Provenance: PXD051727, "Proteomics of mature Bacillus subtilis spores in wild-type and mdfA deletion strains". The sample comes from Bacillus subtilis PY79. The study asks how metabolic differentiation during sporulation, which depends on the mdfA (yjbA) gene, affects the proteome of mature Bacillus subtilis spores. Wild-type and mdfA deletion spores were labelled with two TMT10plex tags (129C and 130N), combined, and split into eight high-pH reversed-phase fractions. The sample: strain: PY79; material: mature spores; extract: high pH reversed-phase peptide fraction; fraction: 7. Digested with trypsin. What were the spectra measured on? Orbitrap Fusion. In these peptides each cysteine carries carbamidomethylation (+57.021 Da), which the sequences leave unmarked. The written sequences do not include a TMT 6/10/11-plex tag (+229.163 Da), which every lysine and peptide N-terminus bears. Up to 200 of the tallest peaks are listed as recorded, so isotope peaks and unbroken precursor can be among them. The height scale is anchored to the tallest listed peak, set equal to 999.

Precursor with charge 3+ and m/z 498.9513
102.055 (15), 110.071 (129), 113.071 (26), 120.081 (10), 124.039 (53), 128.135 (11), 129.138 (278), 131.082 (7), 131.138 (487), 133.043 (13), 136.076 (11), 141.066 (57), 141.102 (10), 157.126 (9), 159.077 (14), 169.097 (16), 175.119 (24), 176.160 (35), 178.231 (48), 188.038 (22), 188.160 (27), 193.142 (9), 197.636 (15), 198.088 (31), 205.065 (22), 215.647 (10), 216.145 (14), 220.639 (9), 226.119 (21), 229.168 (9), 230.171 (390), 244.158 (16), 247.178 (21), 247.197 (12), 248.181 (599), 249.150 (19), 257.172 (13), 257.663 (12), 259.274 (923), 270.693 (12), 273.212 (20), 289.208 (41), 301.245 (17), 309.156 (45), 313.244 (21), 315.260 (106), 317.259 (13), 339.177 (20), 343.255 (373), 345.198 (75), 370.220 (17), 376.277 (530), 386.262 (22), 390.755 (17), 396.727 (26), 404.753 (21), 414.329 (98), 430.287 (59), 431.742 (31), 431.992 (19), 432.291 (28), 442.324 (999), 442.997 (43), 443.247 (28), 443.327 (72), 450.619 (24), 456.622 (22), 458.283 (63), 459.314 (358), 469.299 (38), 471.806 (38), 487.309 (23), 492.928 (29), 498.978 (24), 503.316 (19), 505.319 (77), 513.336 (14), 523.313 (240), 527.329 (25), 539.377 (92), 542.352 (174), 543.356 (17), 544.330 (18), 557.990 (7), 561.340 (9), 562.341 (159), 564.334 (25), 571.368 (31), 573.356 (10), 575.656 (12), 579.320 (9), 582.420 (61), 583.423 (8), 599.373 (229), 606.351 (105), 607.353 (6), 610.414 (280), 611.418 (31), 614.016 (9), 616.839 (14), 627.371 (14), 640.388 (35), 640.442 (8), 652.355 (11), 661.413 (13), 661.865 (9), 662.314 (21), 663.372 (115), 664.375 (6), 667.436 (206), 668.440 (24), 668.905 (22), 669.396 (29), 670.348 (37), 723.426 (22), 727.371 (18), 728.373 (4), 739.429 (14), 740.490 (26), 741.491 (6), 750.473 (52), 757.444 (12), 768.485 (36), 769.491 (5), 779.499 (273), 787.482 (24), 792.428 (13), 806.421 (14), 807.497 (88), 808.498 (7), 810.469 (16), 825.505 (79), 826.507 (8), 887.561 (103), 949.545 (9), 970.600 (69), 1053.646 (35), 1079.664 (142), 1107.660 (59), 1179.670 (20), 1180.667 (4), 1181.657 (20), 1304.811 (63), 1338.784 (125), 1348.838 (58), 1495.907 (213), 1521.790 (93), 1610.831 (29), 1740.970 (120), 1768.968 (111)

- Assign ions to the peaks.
  128.14 = tag reporter, 129.14 = tag reporter, 131.14 = tag reporter, 226.12 = PAG internal, 230.17 = tag ion, 315.26 = a1, 343.26 = b1, 376.28 = y1, 414.33 = a2, 442.32 = b2, 443.33 = b2 M+1, 459.31 = y2-CH4SO, 523.31 = y2, 539.38 = b3, 582.42 = a4, 583.42 = a4 M+1, 606.35 = y3-CH4SO, 607.35 = y3-CH4SO M+1, 610.41 = b4, 611.42 = b4 M+1, 663.37 = y4-CH4SO, 664.38 = y4-CH4SO M+1, 667.44 = b5, 668.44 = b5 M+1, 670.35 = y3, 727.37 = y4, 728.37 = y4 M+1, 740.49 = a6, 741.49 = a6 M+1, 750.47 = b6-H2O, 768.49 = b6, 769.49 = b6 M+1, 807.50 = b7-H2O, 808.50 = b7-H2O M+1, 825.51 = b7, 826.51 = b7 M+1

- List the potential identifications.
  LVPAGTGM[+15.9949]M[+15.9949]K, probability 99%